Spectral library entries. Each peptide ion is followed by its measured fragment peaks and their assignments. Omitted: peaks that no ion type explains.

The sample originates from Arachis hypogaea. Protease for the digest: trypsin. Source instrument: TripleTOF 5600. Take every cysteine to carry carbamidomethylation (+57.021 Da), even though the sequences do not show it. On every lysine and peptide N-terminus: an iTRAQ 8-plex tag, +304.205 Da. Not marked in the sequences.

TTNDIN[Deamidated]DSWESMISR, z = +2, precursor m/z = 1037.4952
- m/z=175.121 | i=0.44 | annotation=y1
- m/z=406.262 | i=0.32 | annotation=b1
- m/z=593.315 | i=0.53 | annotation=y5
- m/z=621.357 | i=0.31 | annotation=b3
- m/z=722.339 | i=0.26 | annotation=y6
- m/z=736.367 | i=0.55 | annotation=b4
- m/z=849.474 | i=0.40 | annotation=b5
- m/z=964.480 | i=0.42 | annotation=b6
- m/z=995.460 | i=0.61 | annotation=y8
- m/z=1028.500 | i=0.41 | annotation=prec-H2O^2
- m/z=1028.986 | i=0.36 | annotation=prec-NH3^2
- m/z=1079.508 | i=0.26 | annotation=b7
- m/z=1092.500 | i=0.22 | annotation=y9-H2O
- m/z=1110.485 | i=1.00 | annotation=y9
- m/z=1338.578 | i=0.26 | annotation=y11
Estimated probability: 99%